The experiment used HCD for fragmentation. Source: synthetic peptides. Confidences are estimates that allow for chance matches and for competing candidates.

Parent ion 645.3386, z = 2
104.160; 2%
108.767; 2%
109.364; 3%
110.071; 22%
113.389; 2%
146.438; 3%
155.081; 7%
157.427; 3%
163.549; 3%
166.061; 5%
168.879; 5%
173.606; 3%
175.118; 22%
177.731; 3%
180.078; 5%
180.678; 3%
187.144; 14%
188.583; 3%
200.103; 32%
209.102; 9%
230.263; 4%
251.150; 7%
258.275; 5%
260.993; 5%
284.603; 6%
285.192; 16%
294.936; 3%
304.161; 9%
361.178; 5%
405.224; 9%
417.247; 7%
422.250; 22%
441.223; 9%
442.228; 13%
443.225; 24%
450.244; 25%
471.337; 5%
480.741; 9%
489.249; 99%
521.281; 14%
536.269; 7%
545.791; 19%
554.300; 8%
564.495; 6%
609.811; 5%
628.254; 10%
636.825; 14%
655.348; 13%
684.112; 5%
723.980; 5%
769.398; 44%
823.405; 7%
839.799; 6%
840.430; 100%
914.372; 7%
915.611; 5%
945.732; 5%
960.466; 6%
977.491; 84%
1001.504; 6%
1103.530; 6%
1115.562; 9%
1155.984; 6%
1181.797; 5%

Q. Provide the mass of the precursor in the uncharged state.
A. Neutral mass: 1288.663 Da; formula: (m/z − 1.00728) × 2.

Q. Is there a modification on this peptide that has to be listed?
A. The answer is no.

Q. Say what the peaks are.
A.
175.118: y1 +R
304.161: y2 +E
417.247: y3 +L
554.300: y4 +H
655.348: y5 +T
769.398: y6 +N
840.430: y7 +A
977.491: y8 +H
489.249: y8(2+)
545.791: y9(2+) +I
609.811: y11(2+) +GA
200.103: b3 +AGA
450.244: b5 +IH
521.281: b6 +A
1115.562: b11
823.405: y7-NH3
960.466: y8-NH3
480.741: y8-NH3(2+)
422.250: a5
636.825: precursor-NH3(2+)
209.102: internal-HA
251.150: internal-IH
110.071: H immonium

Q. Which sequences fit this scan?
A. AGAIHANTHLER [confident, 99%]

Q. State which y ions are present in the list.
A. y1, y2, y3, y4, y5, y6, y7, y8, y9 and y11.

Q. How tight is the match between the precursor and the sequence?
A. The deviation from the calculated m/z of 645.3391 is -0.8 ppm.